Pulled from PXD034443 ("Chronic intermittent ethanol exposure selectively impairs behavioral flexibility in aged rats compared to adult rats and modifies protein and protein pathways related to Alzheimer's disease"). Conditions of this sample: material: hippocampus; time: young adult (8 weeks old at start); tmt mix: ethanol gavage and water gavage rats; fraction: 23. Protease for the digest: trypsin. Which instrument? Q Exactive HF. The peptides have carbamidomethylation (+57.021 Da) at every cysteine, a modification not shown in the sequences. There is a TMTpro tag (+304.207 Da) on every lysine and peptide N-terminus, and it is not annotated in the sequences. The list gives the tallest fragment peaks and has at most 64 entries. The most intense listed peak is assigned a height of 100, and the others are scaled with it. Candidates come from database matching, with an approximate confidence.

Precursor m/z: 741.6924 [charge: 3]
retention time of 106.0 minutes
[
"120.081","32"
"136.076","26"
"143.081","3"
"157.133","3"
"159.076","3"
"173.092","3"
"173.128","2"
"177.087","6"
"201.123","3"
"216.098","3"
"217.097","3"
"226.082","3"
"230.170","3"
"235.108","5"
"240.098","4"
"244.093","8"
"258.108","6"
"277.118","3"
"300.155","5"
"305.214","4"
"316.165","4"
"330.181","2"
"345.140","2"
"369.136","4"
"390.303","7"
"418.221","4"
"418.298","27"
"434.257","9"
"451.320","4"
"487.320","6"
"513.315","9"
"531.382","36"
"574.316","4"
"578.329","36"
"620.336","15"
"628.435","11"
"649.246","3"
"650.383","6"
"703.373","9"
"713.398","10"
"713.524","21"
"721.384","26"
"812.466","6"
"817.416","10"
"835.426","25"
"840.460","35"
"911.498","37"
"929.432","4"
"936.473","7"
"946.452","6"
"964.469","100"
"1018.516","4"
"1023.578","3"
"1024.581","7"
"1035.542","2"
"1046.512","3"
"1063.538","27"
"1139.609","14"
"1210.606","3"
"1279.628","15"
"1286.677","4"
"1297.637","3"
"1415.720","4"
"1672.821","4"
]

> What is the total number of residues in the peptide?
17 residues long.

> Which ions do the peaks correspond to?
177.087 -> y2, 418.298 -> b1, 578.329 -> b2, 840.460 -> b4, 911.498 -> b5, 1024.581 -> b6, 1139.609 -> b7, 1286.677 -> b8, 1415.720 -> b9, 1672.821 -> b11, 159.076 -> y2-H2O, 390.303 -> a1, 713.398 -> a3, 812.466 -> a4, 300.155 -> int(ALD), 120.081 -> immonium F, 136.076 -> immonium Y, 305.214 -> intact tag

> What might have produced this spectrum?
LCYVALDFEQEMATAAS
Match confidence: 99%